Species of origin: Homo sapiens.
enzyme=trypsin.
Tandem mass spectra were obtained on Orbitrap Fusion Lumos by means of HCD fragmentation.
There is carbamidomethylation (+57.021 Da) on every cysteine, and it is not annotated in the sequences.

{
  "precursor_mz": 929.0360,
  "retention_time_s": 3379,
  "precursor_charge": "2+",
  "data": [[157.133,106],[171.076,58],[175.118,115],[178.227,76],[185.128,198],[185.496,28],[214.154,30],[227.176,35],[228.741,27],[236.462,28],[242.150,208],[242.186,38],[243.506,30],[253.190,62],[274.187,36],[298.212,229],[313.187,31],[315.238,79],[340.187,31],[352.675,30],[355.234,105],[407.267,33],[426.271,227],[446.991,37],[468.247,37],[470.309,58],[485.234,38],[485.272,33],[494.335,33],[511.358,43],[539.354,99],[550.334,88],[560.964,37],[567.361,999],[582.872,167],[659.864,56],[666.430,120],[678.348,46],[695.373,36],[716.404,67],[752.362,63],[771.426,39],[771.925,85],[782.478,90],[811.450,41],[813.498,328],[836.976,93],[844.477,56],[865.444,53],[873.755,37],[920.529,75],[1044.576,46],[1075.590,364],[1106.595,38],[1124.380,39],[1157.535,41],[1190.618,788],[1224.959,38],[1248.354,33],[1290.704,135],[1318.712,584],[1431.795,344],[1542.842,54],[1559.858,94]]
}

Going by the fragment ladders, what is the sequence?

Neutral mass 1856.057 Da (precursor m/z 929.0360, 2+).

Take water plus a proton (19.018) as the start and read the y series from the C-terminus:
y1 175.118: +156.100 = R
y2 274.187: +99.069 = V
y4 470.309: +196.122 = possibly P + V
y5 567.361: +97.052 = P
y6 666.430: +99.069 = V
y7 813.498: +147.068 = F
y9 1075.590: +262.092 = possibly D + F, or M + M
y10 1190.618: +115.028 = D
y11 1318.712: +128.094 = K
y12 1431.795: +113.083 = L/I
y13 1559.858: +128.063 = Q
Gap from the last y ion to MH+: 297.21 = a stretch that the mass alone does not identify

b ladder, starting at 1.007 for a proton, read from the N-terminus:
b2 185.128: +184.121 = possibly A + L/I
b3 298.212: +113.084 = L/I
b4 426.271: +128.059 = Q
b5 539.354: +113.083 = L/I
b7 782.478: +243.124 = possibly D + K, or R + S
b9 1044.576: +262.098 = possibly D + F, or M + M
b11 1290.704: +246.128 = possibly F + V

Combined: [184.121]LQLKD[262.098]FVP[196.122]VR. These steps give only the mass of each gap. Mass does not tell L from I, so L stands for either.

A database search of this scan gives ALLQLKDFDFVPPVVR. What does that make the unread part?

184.121 Da is AL, whose residues add up to 184.121.
262.098 Da is FD, whose residues add up to 262.095.
196.122 Da is PV, whose residues add up to 196.121.
Peptide mass: 1856.056 Da (calculated).

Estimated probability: 99%
Ions assigned: {"157.133": "a2", "175.118": "y1", "185.128": "b2", "214.154": "LQ-CO internal", "227.176": "LL internal", "242.150": "LQ internal", "242.186": "LK internal", "274.187": "y2", "298.212": "b3", "355.234": "LLQ internal", "426.271": "b4", "470.309": "y4", "485.272": "QLKD internal", "511.358": "a5", "539.354": "b5", "550.334": "y5-NH3", "567.361": "y5", "659.864": "y11²⁺", "666.430": "y6", "716.404": "y12²⁺", "771.426": "y13-H2O²⁺", "771.925": "y13-NH3²⁺", "782.478": "b7", "813.498": "y7", "836.976": "y14²⁺", "920.529": "parent-NH3²⁺", "1044.576": "b9", "1075.590": "y9", "1190.618": "y10", "1290.704": "b11", "1318.712": "y11", "1431.795": "y12", "1542.842": "y13-NH3", "1559.858": "y13"}